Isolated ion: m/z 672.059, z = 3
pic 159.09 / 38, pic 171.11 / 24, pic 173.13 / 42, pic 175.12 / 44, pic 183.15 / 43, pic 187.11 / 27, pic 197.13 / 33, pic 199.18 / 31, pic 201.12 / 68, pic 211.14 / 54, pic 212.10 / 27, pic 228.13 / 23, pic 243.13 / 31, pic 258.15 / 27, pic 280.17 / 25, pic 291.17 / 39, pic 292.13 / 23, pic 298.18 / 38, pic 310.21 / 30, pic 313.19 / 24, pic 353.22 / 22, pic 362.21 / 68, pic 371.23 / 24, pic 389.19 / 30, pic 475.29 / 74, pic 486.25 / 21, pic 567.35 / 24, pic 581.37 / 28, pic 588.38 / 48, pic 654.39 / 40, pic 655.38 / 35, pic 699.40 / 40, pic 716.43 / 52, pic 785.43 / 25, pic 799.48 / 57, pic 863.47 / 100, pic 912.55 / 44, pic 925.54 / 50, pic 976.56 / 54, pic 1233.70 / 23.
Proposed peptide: LGISPIVTSGLIM(ox)QLLAGSK
Confidence in the match: 99%
Chemical formula: C90H160N22O27S | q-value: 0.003 | Measured neutral mass: 2013.155 Da | Termini: one end was not made by the enzyme | Order taken from the database: L1-G2, I3-S4, P5-I6, V7-T8, S9-G10, G18-K20
Peaks accounted for:
pic 159.09 / 38 = ?, pic 171.11 / 24 = b2, pic 173.13 / 42 = internal-IS-CO, pic 175.12 / 44 = ?, pic 183.15 / 43 = internal-PI-CO, pic 187.11 / 27 = ?, pic 197.13 / 33 = ?, pic 199.18 / 31 = ?, pic 201.12 / 68 = internal-IS, pic 211.14 / 54 = internal-PI, pic 212.10 / 27 = ?, pic 228.13 / 23 = ?, pic 243.13 / 31 = ?, pic 258.15 / 27 = internal-GIS, pic 280.17 / 25 = internal-ISP-H2O, pic 291.17 / 39 = y3, pic 292.13 / 23 = ?, pic 298.18 / 38 = internal-ISP, pic 310.21 / 30 = internal-PIV, pic 313.19 / 24 = ?, pic 353.22 / 22 = b4-H2O, pic 362.21 / 68 = y4, pic 371.23 / 24 = b4, pic 389.19 / 30 = internal-IM(ox)Q, pic 475.29 / 74 = y5, pic 486.25 / 21 = ?, pic 567.35 / 24 = ?, pic 581.37 / 28 = b6, pic 588.38 / 48 = y6, pic 654.39 / 40 = ?, pic 655.38 / 35 = ?, pic 699.40 / 40 = y7-NH3, pic 716.43 / 52 = y7, pic 785.43 / 25 = ?, pic 799.48 / 57 = y8-CH4SO, pic 863.47 / 100 = y8, pic 912.55 / 44 = ?, pic 925.54 / 50 = b10, pic 976.56 / 54 = y9, pic 1233.70 / 23 = y12.

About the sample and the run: The digestion used trypsin. Source instrument: Orbitrap Fusion Lumos.